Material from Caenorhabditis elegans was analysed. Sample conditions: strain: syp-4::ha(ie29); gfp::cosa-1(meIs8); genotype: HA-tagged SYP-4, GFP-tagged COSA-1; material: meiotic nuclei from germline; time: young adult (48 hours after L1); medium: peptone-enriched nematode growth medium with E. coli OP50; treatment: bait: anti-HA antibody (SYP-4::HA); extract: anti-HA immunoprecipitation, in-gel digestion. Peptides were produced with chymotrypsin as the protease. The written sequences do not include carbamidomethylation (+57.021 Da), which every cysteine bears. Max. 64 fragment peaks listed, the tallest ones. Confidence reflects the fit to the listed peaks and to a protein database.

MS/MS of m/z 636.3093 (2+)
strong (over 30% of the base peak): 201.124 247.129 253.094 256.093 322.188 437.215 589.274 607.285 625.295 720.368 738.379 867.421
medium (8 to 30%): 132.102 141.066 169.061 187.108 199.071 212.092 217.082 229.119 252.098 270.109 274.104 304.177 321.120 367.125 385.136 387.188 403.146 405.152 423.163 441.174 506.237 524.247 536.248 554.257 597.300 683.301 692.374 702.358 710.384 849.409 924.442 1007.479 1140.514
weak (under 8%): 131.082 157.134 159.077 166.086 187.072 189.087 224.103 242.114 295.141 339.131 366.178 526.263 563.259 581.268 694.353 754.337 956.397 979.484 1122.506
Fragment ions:
- 132.102: y1
- 247.129: y2
- 322.188: b3
- 437.215: b4
- 524.247: b5
- 625.295: b6
- 738.379: b7
- 867.421: b8
- 924.442: b9
- 1140.514: b11
- 229.119: y2-H2O
- 387.188: y4-H2O
- 304.177: b3-H2O
- 506.237: b5-H2O
- 607.285: b6-H2O
- 720.368: b7-H2O
- 849.409: b8-H2O
- 1007.479: b10-H2O
- 1122.506: b11-H2O
- 157.134: a2
- 597.300: a6
- 710.384: a7
- 131.082: internal GT-CO
- 141.066: internal GT-H2O
- 159.077: internal GT
- 169.061: internal EG-H2O
- 187.072: internal EG
- 189.087: internal ST
- 199.071: internal TD-H2O
- 217.082: internal TD
- 253.094: internal HD
- 256.093: internal GTD-H2O
- 274.104: internal GTD
- 366.178: internal LHD
- 403.146: internal EGTD
- 441.174: internal HDST
Peptide call: ALHDSTIEGTDL
Confidence: 99%
Competing matches: none
Elemental formula: C53H86N14O22
Calculated mass: 1270.6041 Da
Precursor mass error: -0.0 ppm
Share of listed intensity explained: 74%
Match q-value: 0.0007
Measured neutral mass: 1270.604 Da
Specificity: one end was not made by the enzyme
Residues the ladder does not order: A1-H3